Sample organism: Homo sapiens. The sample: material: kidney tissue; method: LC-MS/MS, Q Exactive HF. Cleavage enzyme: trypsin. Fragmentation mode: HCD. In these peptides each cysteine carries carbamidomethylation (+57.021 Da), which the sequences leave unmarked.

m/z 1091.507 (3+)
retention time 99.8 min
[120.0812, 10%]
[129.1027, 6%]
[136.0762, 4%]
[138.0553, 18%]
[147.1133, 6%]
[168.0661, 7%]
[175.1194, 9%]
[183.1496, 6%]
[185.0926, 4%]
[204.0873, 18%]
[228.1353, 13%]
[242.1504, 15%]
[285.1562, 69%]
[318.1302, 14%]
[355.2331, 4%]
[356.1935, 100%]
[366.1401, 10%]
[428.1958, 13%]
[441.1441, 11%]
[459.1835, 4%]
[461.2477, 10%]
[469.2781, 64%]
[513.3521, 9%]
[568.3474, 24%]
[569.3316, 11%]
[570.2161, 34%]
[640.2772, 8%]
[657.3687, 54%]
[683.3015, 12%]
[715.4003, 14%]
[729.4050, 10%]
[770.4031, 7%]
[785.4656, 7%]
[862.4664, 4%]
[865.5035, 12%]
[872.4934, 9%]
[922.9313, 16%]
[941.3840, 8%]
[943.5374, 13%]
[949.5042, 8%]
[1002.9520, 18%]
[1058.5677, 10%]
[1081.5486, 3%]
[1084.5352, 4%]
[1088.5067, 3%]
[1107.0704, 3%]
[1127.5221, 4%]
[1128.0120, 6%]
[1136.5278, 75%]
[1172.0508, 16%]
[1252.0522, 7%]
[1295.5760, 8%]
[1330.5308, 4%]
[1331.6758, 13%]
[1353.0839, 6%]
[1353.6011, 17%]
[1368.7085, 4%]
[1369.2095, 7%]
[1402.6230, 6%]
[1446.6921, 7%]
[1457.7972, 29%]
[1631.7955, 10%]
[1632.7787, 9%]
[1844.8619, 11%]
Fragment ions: 175.1194 y1, 228.1353 b2, 242.1504 int. LGA, 285.1562 b3, 355.2331 int. LGAL, 356.1935 b4, 428.1958 int. PGLC, 461.2477 y4, 469.2781 b5, 568.3474 b6, 640.2772 int. PGLCPD, 657.3687 y6, 770.4031 b8, 785.4656 y7, 872.4934 y8, 922.9313 y16^2+, 943.5374 y9, 1002.9520 y17^2+, 1058.5677 y10, 1127.5221 y20-18^2+, 1128.0120 y20-17^2+, 1136.5278 y20^2+, 1172.0508 y21^2+, 1252.0522 y22^2+, 1295.5760 y23^2+, 1331.6758 y12, 1353.0839 y24^2+, 1402.6230 y25^2+, 1446.6921 y13, 1632.7787 y14, 1844.8619 y16
Best match: (+43.01)-ALGALVDSCAPGLCPDWDSWDASKPVTNAR
Match confidence: 99%
PTMs: carbamylation on the N-terminus; Molecular formula: C140H214N40O47S2; Monoisotopic mass: 3271.5026 Da; Matched intensity: 66%; Bonds covered: 21 of 29; Protein match: Filamin-A (FLNA, P21333); Position in protein: 197-226; Order not shown by the fragments: A1-L2, P11-L13, P15-D16, S19-W20, P25-V26, T27-A29